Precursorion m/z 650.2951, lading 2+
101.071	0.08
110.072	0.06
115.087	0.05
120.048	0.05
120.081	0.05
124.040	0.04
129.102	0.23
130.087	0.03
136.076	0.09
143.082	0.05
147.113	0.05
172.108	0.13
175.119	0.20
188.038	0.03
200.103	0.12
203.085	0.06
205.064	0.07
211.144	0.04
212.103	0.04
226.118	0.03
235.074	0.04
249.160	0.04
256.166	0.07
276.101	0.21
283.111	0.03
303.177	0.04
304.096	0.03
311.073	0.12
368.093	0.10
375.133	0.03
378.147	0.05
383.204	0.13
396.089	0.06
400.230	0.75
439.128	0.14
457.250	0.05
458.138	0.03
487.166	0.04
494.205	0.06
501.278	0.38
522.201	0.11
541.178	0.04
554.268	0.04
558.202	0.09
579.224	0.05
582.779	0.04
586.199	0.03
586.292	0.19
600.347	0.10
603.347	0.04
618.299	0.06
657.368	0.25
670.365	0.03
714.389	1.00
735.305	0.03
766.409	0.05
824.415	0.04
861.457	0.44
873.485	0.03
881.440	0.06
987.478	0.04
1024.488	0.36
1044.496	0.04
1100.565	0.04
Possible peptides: {"AGM(ox)M(diox)FGGVTPGAR": 0.90}
Precursor error: +0.7 ppm
Bonds covered: 9 of 12
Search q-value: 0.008
Measured neutral mass: 1298.576 Da
Stretches of unproven order: A1-M3, G11-A12
Fragment annotation: 175.119 [y1]; 303.177 [y3]; 400.230 [y4]; 501.278 [y5]; 600.347 [y6]; 657.368 [y7]; 714.389 [y8]; 861.457 [y9]; 1024.488 [y10]; 276.101 [b3]; 439.128 [b4]; 586.199 [b5]; 383.204 [y4-NH3]; 212.103 [b3-CH4SO]; 375.133 [b4-CH4SO]; 522.201 [b5-CH4SO]; 579.224 [b6-CH4SO]; 101.071 [a2]; 558.202 [a5]; 618.299 [p-CH4SO 2+]; 205.064 [int GM(ox)]; 226.118 [int PGA]; 311.073 [int M(ox)M(diox)]; 368.093 [int GM(ox)M(diox)]; 458.138 [int M(ox)M(diox)F]; 120.081 [imm F]

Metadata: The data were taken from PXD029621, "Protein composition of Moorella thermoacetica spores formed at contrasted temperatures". Origin (species): Moorella thermoacetica ATCC 39073. Conditions of this sample: strain: ATCC 39073; material: spores; treatment: sporulation at 55 °C; medium: meat liver agar; extract: total spore protein extract. Protease used: trypsin. Which instrument and fragmentation? Exactive Plus and HCD.